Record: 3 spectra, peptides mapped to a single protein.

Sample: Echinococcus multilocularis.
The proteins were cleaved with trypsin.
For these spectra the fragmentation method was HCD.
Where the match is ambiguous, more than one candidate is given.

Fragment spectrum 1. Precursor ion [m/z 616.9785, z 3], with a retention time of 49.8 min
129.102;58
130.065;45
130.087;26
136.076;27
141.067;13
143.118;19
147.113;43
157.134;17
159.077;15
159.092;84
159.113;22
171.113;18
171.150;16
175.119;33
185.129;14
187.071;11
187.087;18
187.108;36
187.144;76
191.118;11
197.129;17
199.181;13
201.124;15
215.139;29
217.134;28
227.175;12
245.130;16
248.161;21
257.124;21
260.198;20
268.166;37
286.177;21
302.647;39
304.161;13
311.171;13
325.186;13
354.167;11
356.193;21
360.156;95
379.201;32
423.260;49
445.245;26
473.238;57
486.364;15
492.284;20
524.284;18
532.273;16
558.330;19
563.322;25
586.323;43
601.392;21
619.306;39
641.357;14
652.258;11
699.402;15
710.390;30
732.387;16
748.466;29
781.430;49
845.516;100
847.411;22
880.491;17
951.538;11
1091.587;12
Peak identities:
y1 +K 147.113
y2 +L 260.198
y3++ +L 187.144
y4 +I 486.364
y5 +D 601.392
y6 +F 748.466
y7 +P 845.516
y7++ 423.260
b2 +TL 215.139
y1-H2O 129.102
y1-NH3 130.087
b2-H2O 197.129
PFD internal 360.156
PFDI internal 473.238
PFDIL internal 586.323
immonium W 159.092
Rank 1: TLDENGGWMPFDILLK
How sure: 99%
Alternatives: none close

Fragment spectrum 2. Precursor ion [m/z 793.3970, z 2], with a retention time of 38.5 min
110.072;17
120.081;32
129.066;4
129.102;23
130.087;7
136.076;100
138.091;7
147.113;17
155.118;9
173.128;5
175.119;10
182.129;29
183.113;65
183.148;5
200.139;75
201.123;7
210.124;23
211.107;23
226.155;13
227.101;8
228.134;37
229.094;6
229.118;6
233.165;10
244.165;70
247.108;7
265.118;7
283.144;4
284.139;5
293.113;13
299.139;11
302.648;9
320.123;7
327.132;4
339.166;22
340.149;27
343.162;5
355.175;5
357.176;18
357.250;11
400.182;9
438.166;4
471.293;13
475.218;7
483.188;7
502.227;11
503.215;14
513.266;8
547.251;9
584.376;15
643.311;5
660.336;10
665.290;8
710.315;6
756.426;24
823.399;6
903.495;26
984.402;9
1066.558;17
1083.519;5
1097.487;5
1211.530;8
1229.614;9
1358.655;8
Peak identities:
y1 +K 147.113
y2 +P 244.165
y3 +L 357.250
y4 +N 471.293
y5 +I 584.376
y7 +GD 756.426
y8 +F 903.495
y9 +Y 1066.558
y10 +Y 1229.614
y11 +E 1358.655
b2 +QV 228.134
b3 +E 357.176
y1-H2O 129.102
y1-NH3 130.087
y2-H2O 226.155
b2-H2O 210.124
b2-NH3 211.107
b3-H2O 339.166
b3-NH3 340.149
b4-H2O 502.227
b4-NH3 503.215
b5-H2O 665.290
b8-H2O 984.402
b9-H2O 1097.487
b10-H2O 1211.530
a2 200.139
VE-CO internal 201.123
VE internal 229.118
EY-CO internal 265.118
EY internal 293.113
YY-CO internal 299.139
FGD internal 320.123
YY internal 327.132
DIN internal 343.162
GDIN internal 400.182
YFGD internal 483.188
immonium F 120.081
immonium Y 136.076
Rank 1: QVEYYFGDINLPK
How sure: 99%
Alternatives: none close

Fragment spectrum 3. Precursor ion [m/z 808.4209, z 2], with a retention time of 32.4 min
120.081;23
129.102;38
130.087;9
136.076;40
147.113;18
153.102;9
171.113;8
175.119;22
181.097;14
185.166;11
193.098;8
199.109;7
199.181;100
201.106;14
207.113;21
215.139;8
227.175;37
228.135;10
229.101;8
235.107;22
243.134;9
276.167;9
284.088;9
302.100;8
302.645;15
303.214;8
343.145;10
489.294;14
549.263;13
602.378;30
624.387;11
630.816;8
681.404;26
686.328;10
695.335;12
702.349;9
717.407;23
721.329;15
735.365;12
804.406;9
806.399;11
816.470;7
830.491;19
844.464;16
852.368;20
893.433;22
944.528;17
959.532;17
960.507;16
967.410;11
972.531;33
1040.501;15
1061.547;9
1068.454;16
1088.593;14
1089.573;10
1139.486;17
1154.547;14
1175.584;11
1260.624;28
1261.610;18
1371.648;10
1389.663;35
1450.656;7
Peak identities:
y1 +K 147.113
y2 +R 303.214
y3 +W 489.294
y4 +I 602.378
y5 +D 717.407
y6 +I 830.491
y7 +E 959.532
y10 +GDE 1260.624
y10++ 630.816
y11 +E 1389.663
y11++ 695.335
b2 +LI 227.175
b12++ 735.365
y1-H2O 129.102
y1-NH3 130.087
y11-H2O 1371.648
y11-H2O++ 686.328
a2 199.181
EGD-H2O internal 284.088
EGD internal 302.100
Rank 1: LIEGDEEIDIWRK
How sure: 99%
Alternatives: none close

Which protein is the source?
Enhancer of zeste 1 ENX 2 (EmuJ_000439300, A0A068Y238).

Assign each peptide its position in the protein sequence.
QVEYYFGDINLPK (13-25), TLDENGGWMPFDILLK (32-47), LIEGDEEIDIWRK (341-353).

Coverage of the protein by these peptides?
Together they cover 42 out of 381 residues (11%).